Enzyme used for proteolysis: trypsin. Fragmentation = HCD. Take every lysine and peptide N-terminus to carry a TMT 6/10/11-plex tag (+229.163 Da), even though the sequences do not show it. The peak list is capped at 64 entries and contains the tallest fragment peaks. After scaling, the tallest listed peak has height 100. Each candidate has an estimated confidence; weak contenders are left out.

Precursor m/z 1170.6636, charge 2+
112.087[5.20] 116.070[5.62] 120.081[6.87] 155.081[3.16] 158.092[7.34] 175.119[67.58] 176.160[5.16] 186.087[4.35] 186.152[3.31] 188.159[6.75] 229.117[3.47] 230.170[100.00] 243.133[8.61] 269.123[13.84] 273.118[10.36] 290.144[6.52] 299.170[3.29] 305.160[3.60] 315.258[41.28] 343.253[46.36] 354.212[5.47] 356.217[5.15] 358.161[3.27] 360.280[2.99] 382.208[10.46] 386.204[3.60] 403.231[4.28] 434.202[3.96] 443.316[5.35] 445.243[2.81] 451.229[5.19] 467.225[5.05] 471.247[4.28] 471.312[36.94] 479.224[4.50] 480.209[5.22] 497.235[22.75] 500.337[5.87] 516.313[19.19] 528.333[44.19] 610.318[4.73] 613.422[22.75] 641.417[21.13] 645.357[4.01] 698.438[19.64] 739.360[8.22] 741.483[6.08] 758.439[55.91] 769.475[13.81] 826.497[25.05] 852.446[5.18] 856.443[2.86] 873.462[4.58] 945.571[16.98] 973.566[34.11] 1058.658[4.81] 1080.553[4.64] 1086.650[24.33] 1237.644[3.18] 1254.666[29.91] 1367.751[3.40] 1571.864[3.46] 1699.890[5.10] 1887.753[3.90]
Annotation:
175.119  y1 +R
290.144  y2 +D
403.231  y3 +I
516.313  y4 +L
645.357  y5 +E
758.439  y6 +L
873.462  y7 +D
1254.666  y11
1367.751  y12 +I
1699.890  y16
343.253  b1 +I
471.312  b2 +Q
528.333  b3 +G
641.417  b4 +I
698.438  b5 +G
769.475  b6 +A
826.497  b7 +G
973.566  b8 +F
1086.650  b9 +I
158.092  y1-NH3
273.118  y2-NH3
386.204  y3-NH3
856.443  y7-NH3
1237.644  y11-NH3
315.258  a1
443.316  a2
500.337  a3
613.422  a4
741.483  a6
945.571  a8
1058.658  a9
155.081  internal-PG
186.087  internal-QG
229.117  internal-LD
243.133  internal-LE
269.123  internal-PGN
299.170  internal-QGI
356.217  internal-LEL
358.161  internal-DLE
382.208  internal-IPGN
471.247  internal-LDLE
497.235  internal-PGNLD
610.318  internal-PGNLDL
112.087  imm. R-NH3
120.081  imm. F
230.170  whole tag
Matches:
1) IQGIGAGFIPGNLDLELIDR (very high, 99%)
Modifications: only the fixed ones
Molecular formula: C103[13C]4H175N26[15N]O31
Intensity explained: 90%
Order taken from the database: P10-L13